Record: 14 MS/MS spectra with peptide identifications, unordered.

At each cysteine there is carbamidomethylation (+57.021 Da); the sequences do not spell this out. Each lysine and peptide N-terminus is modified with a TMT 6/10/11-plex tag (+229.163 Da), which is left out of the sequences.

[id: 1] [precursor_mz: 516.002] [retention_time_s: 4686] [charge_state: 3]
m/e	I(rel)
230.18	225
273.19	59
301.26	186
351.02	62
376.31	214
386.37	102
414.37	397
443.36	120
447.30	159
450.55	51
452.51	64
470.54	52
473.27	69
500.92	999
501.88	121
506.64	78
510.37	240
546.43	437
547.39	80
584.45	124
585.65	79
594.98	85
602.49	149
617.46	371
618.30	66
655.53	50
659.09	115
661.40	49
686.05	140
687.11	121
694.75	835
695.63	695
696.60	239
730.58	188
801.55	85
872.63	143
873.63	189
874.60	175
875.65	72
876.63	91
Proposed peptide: LKANDGLK, probability 0.99
Protein: Receptor-type tyrosine-protein phosphatase F (PTPRF, P10586) | Order not fixed by the main ion series: G6-L7
Annotated peaks: b2++ at 351.02; y1+ at 376.31; b3++ at 386.37; b4++ at 443.36; b5++ at 500.92; p-H2O+++ at 510.37; y3+ at 546.43; y3+ M+1 at 547.39; y7++ at 602.49; y4+ at 661.40

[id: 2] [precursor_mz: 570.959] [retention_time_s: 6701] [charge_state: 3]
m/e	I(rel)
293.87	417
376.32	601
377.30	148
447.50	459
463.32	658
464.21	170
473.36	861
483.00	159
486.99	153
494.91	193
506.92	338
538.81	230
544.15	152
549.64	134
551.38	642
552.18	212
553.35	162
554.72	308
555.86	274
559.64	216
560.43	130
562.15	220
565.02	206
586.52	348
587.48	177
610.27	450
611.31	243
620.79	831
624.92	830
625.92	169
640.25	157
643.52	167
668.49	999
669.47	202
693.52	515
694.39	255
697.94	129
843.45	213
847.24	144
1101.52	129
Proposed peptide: YSEYAEEFSK, probability 0.90
Protein: Phosphatidylinositol-3,5-bisphosphate 3-phosphatase MTMR6 (MTMR6, Q9Y217) | Order not fixed by the main ion series: Y1-A5
Annotated peaks: y1+ at 376.32; y1+ M+1 at 377.30; y2+ at 463.32; y2+ M+1 at 464.21; b6++ at 486.99; b7++ at 551.38; p-H2O+++ at 565.02; y3+ at 610.27; b8++ at 624.92; b9++ at 668.49; b5+ at 843.45; b7+ at 1101.52

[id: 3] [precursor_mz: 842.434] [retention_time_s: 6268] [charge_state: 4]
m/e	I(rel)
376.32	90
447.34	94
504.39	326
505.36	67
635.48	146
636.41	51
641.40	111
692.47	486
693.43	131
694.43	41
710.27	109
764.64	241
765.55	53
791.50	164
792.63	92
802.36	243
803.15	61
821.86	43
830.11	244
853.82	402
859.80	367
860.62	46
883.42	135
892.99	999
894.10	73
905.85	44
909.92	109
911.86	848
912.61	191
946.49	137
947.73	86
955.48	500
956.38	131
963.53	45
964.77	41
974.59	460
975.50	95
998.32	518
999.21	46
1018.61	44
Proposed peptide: APQDPASMPCTRPPSAPHYLTAVGMGAK, probability 0.90
Protein: Ephrin type-A receptor 2 (EPHA2, P29317) | Order not fixed by the main ion series: A1-D4, P5-A6, S7-H18, T21-A22
Annotated peaks: y1+ at 376.32; y2+ at 447.34; y3+ at 504.39; y3+ M+1 at 505.36; y4+ at 635.48; y4+ M+1 at 636.41; b4+ at 641.40; y5+ at 692.47; y5+ M+1 at 693.43; b18+++ at 710.27; b19+++ at 764.64; y6+ at 791.50; y6+ M+1 at 792.63; b20+++ at 802.36; y22+++ at 853.82; b22+++ or b14-H2O++ at 859.80; b15++ or b24+++ at 911.86; y8-NH3+ at 946.49; b25+++ at 955.48; y8+ at 963.53; b26+++ at 974.59

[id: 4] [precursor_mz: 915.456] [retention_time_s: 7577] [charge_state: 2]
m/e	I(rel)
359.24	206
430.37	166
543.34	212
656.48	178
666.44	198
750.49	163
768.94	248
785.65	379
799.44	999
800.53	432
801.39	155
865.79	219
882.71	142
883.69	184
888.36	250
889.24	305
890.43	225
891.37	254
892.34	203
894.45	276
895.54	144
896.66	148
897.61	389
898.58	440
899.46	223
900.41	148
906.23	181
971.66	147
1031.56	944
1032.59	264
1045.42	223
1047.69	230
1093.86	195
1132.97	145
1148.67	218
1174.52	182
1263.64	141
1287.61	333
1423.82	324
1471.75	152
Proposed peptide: EAILEMDSYYPNR, probability 0.90
Protein: Pleckstrin homology domain-containing family G member 3 (PLEKHG3, A1L390) | Order not fixed by the main ion series: M6-D7, S8-R13
Annotated peaks: b1+ at 359.24; b2+ at 430.37; b3+ at 543.34; b4+ at 656.48; b5+ at 785.65; y6+ at 799.44; y6+ M+1 at 800.53; b6-H2O+ at 898.58; b6-H2O+ M+1 at 899.46; b7+ at 1031.56; b7+ M+1 at 1032.59; y8+ at 1045.42; y9+ at 1174.52; b9-H2O+ at 1263.64; y10+ at 1287.61; y12+ at 1471.75

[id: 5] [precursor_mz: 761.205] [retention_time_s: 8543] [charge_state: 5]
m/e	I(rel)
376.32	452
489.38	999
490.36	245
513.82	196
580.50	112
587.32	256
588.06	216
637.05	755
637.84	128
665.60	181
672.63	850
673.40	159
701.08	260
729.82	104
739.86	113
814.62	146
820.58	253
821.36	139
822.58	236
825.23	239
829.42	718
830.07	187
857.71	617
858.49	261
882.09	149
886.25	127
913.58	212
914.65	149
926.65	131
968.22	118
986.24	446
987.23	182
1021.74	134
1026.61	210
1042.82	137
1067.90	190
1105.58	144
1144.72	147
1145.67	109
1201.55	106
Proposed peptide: LAGGNDVGIFVAGIQEGTSAEQEGLQEGDQILK, probability 0.90
Protein: Tight junction protein 2 (TJP2, Q9UDY2) | Order not fixed by the main ion series: L1-G8, F10-A12, I14-E16, G17-E23, G24-L25, Q26-I31
Annotated peaks: y1+ at 376.32; y2+ at 489.38; y2+ M+1 at 490.36; y8++ at 580.50; y9++ or b11++ at 637.05; y10++ at 665.60; b12++ at 672.63; b16++ at 886.25; b8+ at 913.58; b9+ at 1026.61; y20++ at 1201.55

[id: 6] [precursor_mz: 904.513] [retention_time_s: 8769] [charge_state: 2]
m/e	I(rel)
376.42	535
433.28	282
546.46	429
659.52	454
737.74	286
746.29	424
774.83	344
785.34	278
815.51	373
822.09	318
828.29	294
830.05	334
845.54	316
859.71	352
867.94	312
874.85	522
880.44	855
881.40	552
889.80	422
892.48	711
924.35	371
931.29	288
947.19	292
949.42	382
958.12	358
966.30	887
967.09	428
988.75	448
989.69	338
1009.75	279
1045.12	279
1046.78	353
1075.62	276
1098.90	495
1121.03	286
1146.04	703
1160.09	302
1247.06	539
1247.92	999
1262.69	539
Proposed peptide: WMSWESILLGK, probability 0.99
Protein: Discoidin domain-containing receptor 2 (DDR2, Q16832) | Order not fixed by the main ion series: W1-W4, S6-I7
Annotated peaks: y1+ at 376.42; y2+ at 433.28; y3+ at 546.46; y4+ at 659.52; y6+ at 859.71; b5+ at 949.42; y7+ at 988.75; y7+ M+1 at 989.69; b8+ at 1262.69

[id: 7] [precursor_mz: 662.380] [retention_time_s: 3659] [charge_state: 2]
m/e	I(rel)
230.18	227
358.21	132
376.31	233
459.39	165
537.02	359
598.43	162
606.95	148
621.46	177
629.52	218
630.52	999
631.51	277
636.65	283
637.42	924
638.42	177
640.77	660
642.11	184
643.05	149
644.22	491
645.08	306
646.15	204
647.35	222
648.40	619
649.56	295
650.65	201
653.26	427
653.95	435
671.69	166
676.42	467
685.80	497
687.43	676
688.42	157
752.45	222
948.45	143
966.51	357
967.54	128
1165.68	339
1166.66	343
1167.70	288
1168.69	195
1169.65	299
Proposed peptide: QTIDSSSK, probability 0.99
Protein: Very large A-kinase anchor protein (CRYBG3, Q68DQ2) | Order not fixed by the main ion series: none
Annotated peaks: b1+ at 358.21; y1+ at 376.31; b2+ at 459.39; y4+ at 637.42; y4+ M+1 at 638.42; p-H2O++ at 653.26; b4+ at 687.43; b4+ M+1 at 688.42; y5+ at 752.45; b7+ at 948.45; y7+ at 966.51; y7+ M+1 at 967.54

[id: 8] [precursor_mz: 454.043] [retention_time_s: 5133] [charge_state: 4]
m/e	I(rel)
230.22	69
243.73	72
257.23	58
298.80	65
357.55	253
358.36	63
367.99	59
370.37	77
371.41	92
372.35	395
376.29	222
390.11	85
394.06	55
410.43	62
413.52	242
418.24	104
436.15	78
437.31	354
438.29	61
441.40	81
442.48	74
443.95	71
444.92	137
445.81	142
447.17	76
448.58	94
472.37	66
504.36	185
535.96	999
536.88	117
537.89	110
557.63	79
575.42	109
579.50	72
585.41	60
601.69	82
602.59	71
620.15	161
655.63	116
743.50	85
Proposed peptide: EILAGKPAAQK, probability 0.99
Protein: Syntaxin-10 (STX10, O60499) | Order not fixed by the main ion series: E1-I2, P7-A8
Annotated peaks: b5++ at 357.55; y5++ at 372.35; y1+ at 376.29; b2+ at 472.37; y2+ at 504.36; b6++ at 535.96; y3+ at 575.42; y7++ at 579.50; b3+ at 585.41; b8++ at 620.15; b9++ at 655.63; y5+ at 743.50

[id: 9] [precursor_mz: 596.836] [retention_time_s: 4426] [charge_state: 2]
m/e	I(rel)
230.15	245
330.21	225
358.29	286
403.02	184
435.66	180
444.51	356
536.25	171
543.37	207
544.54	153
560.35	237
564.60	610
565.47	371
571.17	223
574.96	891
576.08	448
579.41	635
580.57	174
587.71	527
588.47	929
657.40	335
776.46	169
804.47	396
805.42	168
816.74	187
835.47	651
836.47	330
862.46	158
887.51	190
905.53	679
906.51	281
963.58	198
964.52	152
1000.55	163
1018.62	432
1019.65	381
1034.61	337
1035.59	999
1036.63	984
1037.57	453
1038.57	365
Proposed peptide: QGQNFTLR, probability 0.99
Protein: Teneurin-3 (TENM3, Q9P273) | Order not fixed by the main ion series: G2-Q3
Annotated peaks: a1+ at 330.21; b1+ at 358.29; y4+ at 536.25; b3+ at 543.37; p-H2O++ at 587.71; b4+ at 657.40; a5+ at 776.46; b5+ at 804.47; b5+ M+1 at 805.42; y7+ at 835.47; y7+ M+1 at 836.47; b6-H2O+ at 887.51; b6+ at 905.53; b6+ M+1 at 906.51; b7-H2O+ at 1000.55; b7+ at 1018.62

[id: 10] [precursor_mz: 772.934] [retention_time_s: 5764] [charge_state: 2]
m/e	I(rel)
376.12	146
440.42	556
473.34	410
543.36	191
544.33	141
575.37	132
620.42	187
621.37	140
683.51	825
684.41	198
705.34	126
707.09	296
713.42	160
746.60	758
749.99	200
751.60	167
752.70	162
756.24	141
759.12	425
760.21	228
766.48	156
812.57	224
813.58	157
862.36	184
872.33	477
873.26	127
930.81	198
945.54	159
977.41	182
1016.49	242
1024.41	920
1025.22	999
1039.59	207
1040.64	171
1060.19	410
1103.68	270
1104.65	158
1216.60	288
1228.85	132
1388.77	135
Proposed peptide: VISALSEQANQR, probability 0.90
Protein: Kinesin-like protein KIF14 (KIF14, Q15058) | Order not fixed by the main ion series: S6-R12
Annotated peaks: y8++ at 473.34; y10-H2O++ at 543.36; b5+ at 713.42; y8+ at 945.54; y9+ at 1016.49; b8-H2O+ at 1039.59; y10+ at 1103.68; y10+ M+1 at 1104.65; y11+ at 1216.60

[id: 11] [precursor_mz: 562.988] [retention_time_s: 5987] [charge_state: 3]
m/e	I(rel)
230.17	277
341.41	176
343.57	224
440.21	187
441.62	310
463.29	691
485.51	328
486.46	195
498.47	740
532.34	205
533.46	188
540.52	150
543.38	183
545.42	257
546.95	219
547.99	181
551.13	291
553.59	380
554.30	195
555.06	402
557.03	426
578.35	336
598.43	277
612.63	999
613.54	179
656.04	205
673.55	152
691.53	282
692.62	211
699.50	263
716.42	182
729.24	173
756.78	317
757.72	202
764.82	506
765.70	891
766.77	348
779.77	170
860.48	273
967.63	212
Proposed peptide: LAALTQGSYLHQR, probability 0.99
Protein: Telomere length regulation protein TEL2 homolog (TELO2, Q9Y4R8) | Order not fixed by the main ion series: L1-A3, T5-Q6, G7-S8, H11-Q12
Annotated peaks: y3+ at 440.21; b3+ at 485.51; y9++ at 545.42; y4+ at 553.59; p-H2O+++ at 557.03; b4+ at 598.43; b5+ or y5-NH3+ at 699.50; y5+ at 716.42; b12++ at 756.78; y7+ at 860.48

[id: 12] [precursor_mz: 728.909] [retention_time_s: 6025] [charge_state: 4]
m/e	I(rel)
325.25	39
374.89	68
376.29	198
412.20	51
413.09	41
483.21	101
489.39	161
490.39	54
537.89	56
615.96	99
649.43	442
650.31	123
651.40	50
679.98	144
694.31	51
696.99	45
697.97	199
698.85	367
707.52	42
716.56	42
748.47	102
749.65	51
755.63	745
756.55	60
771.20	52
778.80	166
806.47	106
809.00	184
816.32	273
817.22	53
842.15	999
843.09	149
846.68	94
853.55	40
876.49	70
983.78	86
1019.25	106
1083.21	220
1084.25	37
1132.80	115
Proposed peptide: AETKLPGQEGAAAPGEAGAVCLK, probability 0.90
Protein: G protein-regulated inducer of neurite outgrowth 1 (GPRIN1, Q7Z2K8) | Order not fixed by the main ion series: A1-A11, P14-E16, G18-A19
Annotated peaks: y3++ at 325.25; y4++ at 374.89; y1+ at 376.29; b2-H2O+ at 412.20; y2+ at 489.39; y2+ M+1 at 490.39; y10++ at 615.96; y3+ at 649.43; y3+ M+1 at 650.31; y4+ at 748.47; y4+ M+1 at 749.65; b11++ at 771.20; b12++ or y15-H2O++ at 806.47; b13++ at 842.15; y6+ at 876.49; b16++ at 983.78; b17++ at 1019.25; b19++ at 1083.21; b20++ at 1132.80

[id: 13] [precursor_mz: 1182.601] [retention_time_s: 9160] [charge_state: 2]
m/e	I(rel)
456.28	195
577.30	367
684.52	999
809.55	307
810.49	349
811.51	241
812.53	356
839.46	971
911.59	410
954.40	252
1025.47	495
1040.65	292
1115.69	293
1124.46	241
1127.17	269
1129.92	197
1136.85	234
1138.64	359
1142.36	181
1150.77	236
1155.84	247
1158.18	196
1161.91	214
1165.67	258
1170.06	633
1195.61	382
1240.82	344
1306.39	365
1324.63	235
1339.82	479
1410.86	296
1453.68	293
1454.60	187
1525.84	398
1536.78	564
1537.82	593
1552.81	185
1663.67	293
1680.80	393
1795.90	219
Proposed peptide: ILLDQVEEAVADFDECIR, probability 0.99
Protein: Mitochondrial import receptor subunit TOM70 (TOMM70, O94826) | Order not fixed by the main ion series: I1-L2, F13-D14, E15-R18
Annotated peaks: b2+ at 456.28; y4+ at 577.30; b4+ at 684.52; b5+ at 812.53; y6+ at 839.46; b6+ at 911.59; y7+ at 954.40; y8+ at 1025.47; b7+ at 1040.65; y9+ at 1124.46; y10+ at 1195.61; b9+ at 1240.82; y11+ at 1324.63; b10+ at 1339.82; b11+ at 1410.86; y12+ at 1453.68; y12+ M+1 at 1454.60; b12+ at 1525.84; y13+ at 1552.81; y14+ at 1680.80; y15+ at 1795.90

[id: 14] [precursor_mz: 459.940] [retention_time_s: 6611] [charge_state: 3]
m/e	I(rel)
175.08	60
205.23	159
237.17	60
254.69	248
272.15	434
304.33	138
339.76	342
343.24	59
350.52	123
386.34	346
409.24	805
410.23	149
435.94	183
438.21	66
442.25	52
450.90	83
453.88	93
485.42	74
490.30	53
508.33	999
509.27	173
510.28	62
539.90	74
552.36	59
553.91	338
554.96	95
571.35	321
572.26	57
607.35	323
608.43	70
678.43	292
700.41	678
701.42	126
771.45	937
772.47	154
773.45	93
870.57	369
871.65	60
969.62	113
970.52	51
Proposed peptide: LDIEAVVHPR, probability 0.99
Protein: A-kinase anchor protein 11 (AKAP11, Q9UKA4) | Order not fixed by the main ion series: D2-I3
Annotated peaks: y1+ at 175.08; y3++ at 205.23; y4++ at 254.69; y2+ at 272.15; y5++ at 304.33; y6++ at 339.76; b1+ at 343.24; b5++ at 386.34; y3+ at 409.24; y3+ M+1 at 410.23; b6++ at 435.94; p-H2O+++ at 453.88; b7++ at 485.42; y4-H2O+ at 490.30; y4+ at 508.33; y4+ M+1 at 509.27; b8++ at 553.91; b3+ at 571.35; b3+ M+1 at 572.26; y5+ at 607.35; y5+ M+1 at 608.43; y6+ at 678.43; b4+ at 700.41; b4+ M+1 at 701.42; b5+ at 771.45; b5+ M+1 at 772.47; b6+ at 870.57; b6+ M+1 at 871.65; b7+ at 969.62; b7+ M+1 at 970.52

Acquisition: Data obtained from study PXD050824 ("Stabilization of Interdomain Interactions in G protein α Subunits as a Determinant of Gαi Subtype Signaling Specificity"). Species: Homo sapiens. Proteins were cut into peptides with trypsin. How were the spectra acquired? On Orbitrap Fusion, using CID. MS2 resolution: low (0.5 m/z tolerance).